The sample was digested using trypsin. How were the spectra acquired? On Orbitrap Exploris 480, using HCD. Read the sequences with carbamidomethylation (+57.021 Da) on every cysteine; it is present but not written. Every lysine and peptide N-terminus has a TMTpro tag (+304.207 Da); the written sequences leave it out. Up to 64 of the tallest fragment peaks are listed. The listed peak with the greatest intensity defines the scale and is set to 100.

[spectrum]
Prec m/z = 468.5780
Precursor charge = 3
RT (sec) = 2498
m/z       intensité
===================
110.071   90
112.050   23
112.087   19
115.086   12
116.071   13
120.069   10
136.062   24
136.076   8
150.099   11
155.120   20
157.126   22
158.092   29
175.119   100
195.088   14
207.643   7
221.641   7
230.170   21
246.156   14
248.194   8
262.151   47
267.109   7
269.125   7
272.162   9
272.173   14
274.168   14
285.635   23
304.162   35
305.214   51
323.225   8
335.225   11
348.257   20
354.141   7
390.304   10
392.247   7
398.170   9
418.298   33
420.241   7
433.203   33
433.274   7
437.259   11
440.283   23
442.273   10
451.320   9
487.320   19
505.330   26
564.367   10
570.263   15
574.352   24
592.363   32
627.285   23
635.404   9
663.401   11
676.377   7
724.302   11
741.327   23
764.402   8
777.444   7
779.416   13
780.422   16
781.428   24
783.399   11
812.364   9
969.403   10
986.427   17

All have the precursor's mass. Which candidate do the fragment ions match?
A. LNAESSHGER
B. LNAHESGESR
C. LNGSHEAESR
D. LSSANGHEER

Best fit: D
b and y ion matches: 4 for A, 4 for B, 4 for C and 14 for D.

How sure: 99%
Explained peaks: 175.119 -> y1 | 304.162 -> y2 | 433.203 -> y3 | 570.263 -> y4 | 285.635 -> y4++ | 627.285 -> y5 | 741.327 -> y6 | 812.364 -> y7 | 986.427 -> y9 | 418.298 -> b1 | 505.330 -> b2 | 592.363 -> b3 | 663.401 -> b4 | 777.444 -> b5 | 158.092 -> y1-NH3 | 724.302 -> y6-NH3 | 398.170 -> y7-NH3++ | 969.403 -> y9-NH3 | 487.320 -> b2-H2O | 574.352 -> b3-H2O | 390.304 -> a1 | 564.367 -> a3 | 635.404 -> a4 | 195.088 -> internal GH | 267.109 -> internal HE | 110.071 -> immonium H | 112.087 -> immonium R-NH3 | 305.214 -> intact tag